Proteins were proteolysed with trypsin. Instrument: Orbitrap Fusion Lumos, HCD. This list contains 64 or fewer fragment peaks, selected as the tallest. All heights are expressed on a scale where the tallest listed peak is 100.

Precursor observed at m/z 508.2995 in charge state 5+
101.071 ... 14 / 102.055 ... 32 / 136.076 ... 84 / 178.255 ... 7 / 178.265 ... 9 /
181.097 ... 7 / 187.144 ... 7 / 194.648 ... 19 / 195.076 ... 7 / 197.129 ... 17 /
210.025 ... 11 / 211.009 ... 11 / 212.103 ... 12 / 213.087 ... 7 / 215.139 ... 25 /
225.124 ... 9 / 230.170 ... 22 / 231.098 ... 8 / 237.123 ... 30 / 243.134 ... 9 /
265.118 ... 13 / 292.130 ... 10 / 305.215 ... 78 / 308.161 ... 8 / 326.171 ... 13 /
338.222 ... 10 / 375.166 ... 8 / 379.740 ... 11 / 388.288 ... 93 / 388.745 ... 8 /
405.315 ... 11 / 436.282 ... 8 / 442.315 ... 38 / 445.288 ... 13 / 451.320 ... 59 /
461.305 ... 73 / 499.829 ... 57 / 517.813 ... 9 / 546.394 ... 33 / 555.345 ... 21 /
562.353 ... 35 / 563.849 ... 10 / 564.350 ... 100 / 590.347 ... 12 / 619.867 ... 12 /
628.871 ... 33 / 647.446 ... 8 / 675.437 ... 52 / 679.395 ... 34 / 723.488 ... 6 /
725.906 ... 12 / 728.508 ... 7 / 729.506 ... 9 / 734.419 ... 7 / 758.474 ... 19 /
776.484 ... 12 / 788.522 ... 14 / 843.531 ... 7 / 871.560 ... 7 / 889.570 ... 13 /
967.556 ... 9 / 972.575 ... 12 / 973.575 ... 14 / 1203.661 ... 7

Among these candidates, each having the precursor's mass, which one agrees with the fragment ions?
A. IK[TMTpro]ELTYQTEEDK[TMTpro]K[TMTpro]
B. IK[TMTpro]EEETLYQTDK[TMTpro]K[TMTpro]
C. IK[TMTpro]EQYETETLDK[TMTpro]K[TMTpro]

The answer is A, IK[TMTpro]ELTYQTEEDK[TMTpro]K[TMTpro]. Matched b and y ions stand at 12 for A, 6 for B and 6 for C.

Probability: 99%
What each peak is: 451.320 y1, 442.315 y2 2+, 499.829 y3 2+, 564.350 y4 2+, 628.871 y5 2+, 679.395 y6 2+, 546.394 b2, 675.437 b3, 338.222 b3 2+, 788.522 b4, 889.570 b5, 445.288 b5 2+, 555.345 y4-H2O 2+, 619.867 y5-H2O 2+, 734.419 y7-H2O 2+, 871.560 b5-H2O, 436.282 b5-H2O 2+, 517.813 b6-H2O 2+, 647.446 a3, 187.144 LT-CO internal, 197.129 LT-H2O internal, 213.087 TE-H2O internal, 215.139 LT internal, 225.124 EL-H2O internal, 231.098 TE internal, 237.123 TY-CO internal, 243.134 EL internal, 265.118 TY internal, 292.130 YQ internal, 562.353 K[TMTpro]E internal, 776.484 K[TMTpro]ELT internal, 101.071 Imm-Q, 102.055 Imm-E, 136.076 Imm-Y, 305.215 whole tag